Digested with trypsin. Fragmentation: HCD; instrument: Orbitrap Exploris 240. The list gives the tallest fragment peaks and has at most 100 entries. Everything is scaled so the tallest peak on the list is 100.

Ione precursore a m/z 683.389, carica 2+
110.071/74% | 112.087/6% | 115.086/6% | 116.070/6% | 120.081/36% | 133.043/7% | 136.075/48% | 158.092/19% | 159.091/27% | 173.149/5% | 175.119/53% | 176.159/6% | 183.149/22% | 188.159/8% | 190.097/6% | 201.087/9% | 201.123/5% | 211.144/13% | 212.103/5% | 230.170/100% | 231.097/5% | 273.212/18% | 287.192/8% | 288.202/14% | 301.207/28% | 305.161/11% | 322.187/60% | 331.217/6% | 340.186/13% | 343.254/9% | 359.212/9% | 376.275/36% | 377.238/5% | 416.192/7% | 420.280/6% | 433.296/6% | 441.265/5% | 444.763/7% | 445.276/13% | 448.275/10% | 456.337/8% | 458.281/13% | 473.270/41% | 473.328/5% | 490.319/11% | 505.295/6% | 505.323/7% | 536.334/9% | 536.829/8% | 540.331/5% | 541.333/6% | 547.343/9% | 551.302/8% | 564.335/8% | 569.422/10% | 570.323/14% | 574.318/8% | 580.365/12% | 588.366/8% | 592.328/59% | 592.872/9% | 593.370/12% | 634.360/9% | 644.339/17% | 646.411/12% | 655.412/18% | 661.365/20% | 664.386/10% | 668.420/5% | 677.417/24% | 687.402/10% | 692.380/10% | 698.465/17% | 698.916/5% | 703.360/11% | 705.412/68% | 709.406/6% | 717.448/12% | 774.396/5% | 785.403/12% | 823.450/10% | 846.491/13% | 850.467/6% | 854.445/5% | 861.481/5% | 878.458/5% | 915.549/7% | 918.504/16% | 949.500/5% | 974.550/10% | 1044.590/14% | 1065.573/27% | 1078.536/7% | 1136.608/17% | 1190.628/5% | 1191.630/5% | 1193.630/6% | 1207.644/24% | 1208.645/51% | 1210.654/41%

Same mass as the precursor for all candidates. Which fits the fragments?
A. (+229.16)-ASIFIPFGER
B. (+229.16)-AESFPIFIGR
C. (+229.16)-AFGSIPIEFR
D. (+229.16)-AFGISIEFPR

Choice C, (+229.16)-AFGSIPIEFR.

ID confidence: 0.99
Fragment assignments:
R-NH3 immonium	112.087
F immonium	120.081
y1-NH3	158.092
y1	175.119
tag ion	230.170
a1	273.212
b1	301.207
y2-NH3	305.161
y2	322.187
int. PIE	340.186
a2	420.280
b2	448.275
b3	505.295
a4	564.335
b4-H2O	574.318
b4	592.328
y5-NH3	644.339
y5	661.365
a5	677.417
b5-H2O	687.402
b5	705.412
y7	861.481
b7	915.549
y8	918.504
b8	1044.590
y9	1065.573